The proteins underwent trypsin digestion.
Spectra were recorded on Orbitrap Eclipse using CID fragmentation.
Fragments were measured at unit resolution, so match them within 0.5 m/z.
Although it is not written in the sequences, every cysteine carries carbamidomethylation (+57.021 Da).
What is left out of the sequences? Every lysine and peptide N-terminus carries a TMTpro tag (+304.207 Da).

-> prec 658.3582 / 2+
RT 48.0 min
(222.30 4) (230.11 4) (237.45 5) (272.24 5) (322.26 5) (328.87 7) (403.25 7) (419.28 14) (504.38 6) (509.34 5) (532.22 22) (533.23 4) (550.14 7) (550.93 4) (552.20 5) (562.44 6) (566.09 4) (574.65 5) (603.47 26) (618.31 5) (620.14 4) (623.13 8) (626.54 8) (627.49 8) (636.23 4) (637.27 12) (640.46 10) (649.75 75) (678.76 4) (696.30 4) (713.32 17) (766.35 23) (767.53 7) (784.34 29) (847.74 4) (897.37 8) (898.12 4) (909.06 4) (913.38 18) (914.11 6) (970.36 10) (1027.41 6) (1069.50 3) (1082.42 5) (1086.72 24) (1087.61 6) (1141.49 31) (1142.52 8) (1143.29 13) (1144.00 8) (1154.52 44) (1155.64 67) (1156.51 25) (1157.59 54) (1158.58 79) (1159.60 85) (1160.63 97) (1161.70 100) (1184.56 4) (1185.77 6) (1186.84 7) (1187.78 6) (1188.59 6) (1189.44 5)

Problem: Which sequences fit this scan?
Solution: NIAYFGGNR, probability 99%

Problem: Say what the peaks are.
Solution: 649.75 precursor-H2O^2 | 1141.49 b(8) | 784.34 y(7) | 603.47 b(3) | 766.35 b(4) | 532.22 b(2) | 913.38 b(5) | 713.32 y(6) | 419.28 b(1) | 970.36 b(6) | 1142.52 b(8) M+1 | 897.37 y(8) | 550.14 y(5) | 403.25 y(4) | 767.53 b(4) M+1 | 1027.41 b(7) | 504.38 a(2) | 696.30 y(6)-NH3